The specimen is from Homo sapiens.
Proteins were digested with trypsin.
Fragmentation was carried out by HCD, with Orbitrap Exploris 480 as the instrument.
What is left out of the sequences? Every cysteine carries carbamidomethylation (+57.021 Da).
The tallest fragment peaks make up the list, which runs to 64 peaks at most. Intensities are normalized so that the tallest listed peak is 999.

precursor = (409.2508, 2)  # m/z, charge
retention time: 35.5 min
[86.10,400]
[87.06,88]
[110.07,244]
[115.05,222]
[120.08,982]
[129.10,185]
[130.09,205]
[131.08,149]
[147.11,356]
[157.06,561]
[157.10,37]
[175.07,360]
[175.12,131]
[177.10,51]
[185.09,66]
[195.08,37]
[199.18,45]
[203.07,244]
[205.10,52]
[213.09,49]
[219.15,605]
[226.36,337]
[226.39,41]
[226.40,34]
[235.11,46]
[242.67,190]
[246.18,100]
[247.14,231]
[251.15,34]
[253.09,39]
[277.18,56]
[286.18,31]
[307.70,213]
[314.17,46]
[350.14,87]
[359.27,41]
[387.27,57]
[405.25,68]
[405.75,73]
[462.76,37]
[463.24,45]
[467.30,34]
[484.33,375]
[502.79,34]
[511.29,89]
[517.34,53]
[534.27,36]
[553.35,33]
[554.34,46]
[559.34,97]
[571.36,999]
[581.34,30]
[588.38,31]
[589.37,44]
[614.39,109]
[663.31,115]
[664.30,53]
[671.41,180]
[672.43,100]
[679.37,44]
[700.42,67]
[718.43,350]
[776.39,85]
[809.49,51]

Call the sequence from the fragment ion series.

The precursor m/z of 409.2508 at charge 2+ translates to a neutral mass of 816.487 Da.

y series, read from the C-terminus, beginning at water plus a proton (19.018):
y1 175.12: +156.10 = R
y3 387.27: +212.15 = maybe L/I + V; order not shown
y4 484.33: +97.06 = P
y5 571.36: +87.03 = S
y6 718.43: +147.07 = F
From the last y ion to the whole peptide (MH+): 99.06 = V

Together the steps give VFSP<212.15>R, with each open stretch written as its mass.

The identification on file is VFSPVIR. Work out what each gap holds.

VI weighs 212.152, for the gap of 212.15.
Total: 816.486 Da calculated, 816.487 Da from the precursor.

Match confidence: firm, 99%
Peak annotations:
- 571.36: y5
- 120.08: immonium F
- 219.15: a2
- 86.10: immonium L/I
- 484.33: y4
- 718.43: y6
- 247.14: b2
- 242.67: y4^2
- 175.12: y1
- 700.42: y6-18
- 185.09: internal SP
- 387.27: y3
- 277.18: y5-18^2
- 554.34: y5-17
- 235.11: internal FS
- 157.10: internal SP-28
- 467.30: y4-17
- 553.35: y5-18
- 286.18: y5^2
Probably co-isolated: SDPDHLAELVK [z=3] - y1 147.11, b2 203.07, y2 246.18, y3 359.27, y5 559.34, y6 672.43, y7 809.49